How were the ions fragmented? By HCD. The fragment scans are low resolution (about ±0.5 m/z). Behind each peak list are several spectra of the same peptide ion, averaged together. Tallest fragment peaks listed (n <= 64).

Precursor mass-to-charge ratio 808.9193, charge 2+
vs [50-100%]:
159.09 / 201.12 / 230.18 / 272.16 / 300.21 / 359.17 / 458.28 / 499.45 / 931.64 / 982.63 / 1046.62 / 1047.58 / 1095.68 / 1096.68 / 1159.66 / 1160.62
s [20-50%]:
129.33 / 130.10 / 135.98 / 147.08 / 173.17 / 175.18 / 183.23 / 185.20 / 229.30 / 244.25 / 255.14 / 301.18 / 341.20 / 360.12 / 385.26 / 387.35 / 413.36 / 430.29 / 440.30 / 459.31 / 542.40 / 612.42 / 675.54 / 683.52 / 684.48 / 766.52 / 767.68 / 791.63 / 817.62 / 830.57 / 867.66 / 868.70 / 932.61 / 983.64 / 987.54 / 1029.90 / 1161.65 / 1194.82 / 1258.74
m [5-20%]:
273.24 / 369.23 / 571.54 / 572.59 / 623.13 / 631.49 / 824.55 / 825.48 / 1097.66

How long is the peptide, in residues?
15 amino acid residues.

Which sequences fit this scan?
{"SAAEVIDTM(+15.99)AINLPR": "99%"}

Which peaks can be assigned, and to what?
159.09 is b2, 175.18 is y1, 230.18 is b3, 255.14 is y2-NH3, 272.16 is y2, 341.20 is b4-H2O, 359.17 is b4, 360.12 is b4 M+1, 385.26 is y3, 430.29 is a5, 440.30 is b5-H2O, 458.28 is b5, 499.45 is y4, 571.54 is y10-H2O 2+ or b6, 612.42 is y5, 683.52 is y6, 684.48 is y6 M+1, 830.57 is y7, 931.64 is y8, 932.61 is y8 M+1, 987.54 is b10-H2O, 1046.62 is y9, 1159.66 is y10, 1160.62 is y10 M+1, 1258.74 is y11